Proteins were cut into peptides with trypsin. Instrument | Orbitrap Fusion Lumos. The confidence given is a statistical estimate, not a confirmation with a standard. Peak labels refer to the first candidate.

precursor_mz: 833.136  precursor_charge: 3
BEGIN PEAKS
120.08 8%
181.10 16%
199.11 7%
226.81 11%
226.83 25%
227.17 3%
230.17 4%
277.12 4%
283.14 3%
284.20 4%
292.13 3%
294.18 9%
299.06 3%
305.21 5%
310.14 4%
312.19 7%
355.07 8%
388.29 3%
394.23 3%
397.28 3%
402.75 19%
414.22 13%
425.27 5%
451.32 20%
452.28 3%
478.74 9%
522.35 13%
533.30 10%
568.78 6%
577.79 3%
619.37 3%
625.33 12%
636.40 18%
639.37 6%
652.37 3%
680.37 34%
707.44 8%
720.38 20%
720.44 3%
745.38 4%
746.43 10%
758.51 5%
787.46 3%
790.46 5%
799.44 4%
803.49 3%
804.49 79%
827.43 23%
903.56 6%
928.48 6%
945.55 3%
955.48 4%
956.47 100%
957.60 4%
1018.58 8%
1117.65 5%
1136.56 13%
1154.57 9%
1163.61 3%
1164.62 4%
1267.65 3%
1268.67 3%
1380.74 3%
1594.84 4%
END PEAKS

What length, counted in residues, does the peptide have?
It has 18 residues.

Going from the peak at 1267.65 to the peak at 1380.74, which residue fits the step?
A residue mass of 113.08, that of leucine or isoleucine (L/I), matches the observed gap of 113.09.

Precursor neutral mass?
2496.386 Da; that is (m/z − 1.00728) times 3.

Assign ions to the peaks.
451.32 -> y1, 522.35 -> y2, 636.40 -> y3, 707.44 -> y4, 804.49 -> y5, 402.75 -> y5++, 903.56 -> y6, 452.28 -> y6++, 1018.58 -> y7, 1117.65 -> y8, 533.30 -> b3, 680.37 -> b4, 827.43 -> b5, 956.47 -> b6, 1154.57 -> b8, 1267.65 -> b9, 1380.74 -> b10, 1594.84 -> b12, 619.37 -> y3-NH3, 787.46 -> y5-NH3, 394.23 -> y5-NH3++, 1136.56 -> b8-H2O, 652.37 -> a4, 799.44 -> a5, 928.48 -> a6, 181.10 -> PT-H2O internal, 199.11 -> PT internal, 227.17 -> IL internal, 277.12 -> FQ[Deamidated] internal, 283.14 -> PAN internal, 294.18 -> PTI-H2O internal, 312.19 -> PTI internal, 425.27 -> PTIL internal, 639.37 -> PTILVD internal, 120.08 -> Imm-F, 305.21 -> intact tag

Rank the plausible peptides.
[TMTpro]-GGNFFQ[Deamidated]PTILVDVPANAK[TMTpro]
How sure: 0.99
Could also be: none found

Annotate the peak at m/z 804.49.
m/z: 804.49 | Ion: y5 | Description: the last 5 residues (PANAK), charge 1+

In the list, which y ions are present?
y1, y2, y3, y4, y5, y6, y7 and y8.